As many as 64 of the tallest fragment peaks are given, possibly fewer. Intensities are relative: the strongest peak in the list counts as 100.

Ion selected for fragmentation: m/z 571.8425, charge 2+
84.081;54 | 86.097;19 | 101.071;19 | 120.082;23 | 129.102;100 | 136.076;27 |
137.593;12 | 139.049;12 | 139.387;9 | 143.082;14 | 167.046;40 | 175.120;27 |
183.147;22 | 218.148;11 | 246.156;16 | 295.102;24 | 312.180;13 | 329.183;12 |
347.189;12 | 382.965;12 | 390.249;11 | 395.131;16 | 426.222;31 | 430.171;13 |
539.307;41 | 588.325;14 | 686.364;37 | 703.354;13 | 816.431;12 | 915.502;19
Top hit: KVVLDLQEAK
Confidence: 0.99
Modifications: none; Error: -0.2 ppm; Matched intensity: 42%; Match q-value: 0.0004; Protein: ATP-cone domain-containing protein (SPD_0680, A0A0H2ZMP4); Protein positions: 46-55; Species: Streptococcus pneumoniae; Residues the ladder does not order: K1-V2, L6-Q7, A9-K10
Labelled peaks:
84.081  immonium K-NH3
86.097  immonium L/I
101.071  immonium Q
129.102  y1-H2O
218.148  y2
329.183  y3-H2O
347.189  y3
588.325  y5
703.354  y6
816.431  y7
915.502  y8

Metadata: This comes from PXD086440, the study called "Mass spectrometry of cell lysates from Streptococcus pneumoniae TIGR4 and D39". The study's record names Streptococcus pneumoniae TIGR4 and Streptococcus pneumoniae D39. Digestion: trypsin. Mass spectrometer Q Exactive HF, fragmentation HCD.